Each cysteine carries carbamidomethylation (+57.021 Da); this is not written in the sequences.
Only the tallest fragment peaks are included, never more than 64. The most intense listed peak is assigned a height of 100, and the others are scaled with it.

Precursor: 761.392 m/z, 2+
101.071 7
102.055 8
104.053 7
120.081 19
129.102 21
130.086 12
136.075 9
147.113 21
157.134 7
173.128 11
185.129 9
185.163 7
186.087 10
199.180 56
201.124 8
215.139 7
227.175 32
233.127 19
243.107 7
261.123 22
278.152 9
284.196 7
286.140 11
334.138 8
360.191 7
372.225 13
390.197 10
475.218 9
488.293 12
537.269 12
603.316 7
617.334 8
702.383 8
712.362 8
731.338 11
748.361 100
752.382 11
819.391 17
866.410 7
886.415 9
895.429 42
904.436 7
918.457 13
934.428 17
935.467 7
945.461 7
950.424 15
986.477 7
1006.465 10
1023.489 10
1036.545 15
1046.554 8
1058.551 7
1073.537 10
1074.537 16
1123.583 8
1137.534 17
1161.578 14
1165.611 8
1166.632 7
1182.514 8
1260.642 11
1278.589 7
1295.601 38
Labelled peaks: {"y1 +K": 147.113, "y3 +NE": 390.197, "y4 +F": 537.269, "y6 +PN": 748.361, "y7 +F": 895.429, "y8 +Q": 1023.489, "y9 +N": 1137.534, "y11 +GT": 1295.601, "b2 +LL": 227.175, "b3 +G": 284.196, "y1-H2O": 129.102, "y1-NH3": 130.086, "y6-NH3": 731.338, "y8-NH3": 1006.465, "a2": 199.180, "parent-H2O 2+": 752.382, "int(NQ)": 243.107, "Q immonium": 101.071, "E immonium": 102.055, "F immonium": 120.081}
Assignment: LLGTNQFPNFNEK
Match confidence: secure, 99%
Mods: none
Chemical formula: C69H104N18O21
Calculated mass: 1520.7623 Da
Matched intensity: 51%
Neutral mass: 1520.769 Da
Cleavage: one end was not made by the enzyme
Stretches of unproven order: P8-N9, N11-E12

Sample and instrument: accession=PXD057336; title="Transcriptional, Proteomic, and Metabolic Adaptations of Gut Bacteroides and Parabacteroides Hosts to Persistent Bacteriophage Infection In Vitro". Enzymatic digestion was performed using trypsin. Tandem mass spectra were obtained on Orbitrap Exploris 480 by means of HCD fragmentation.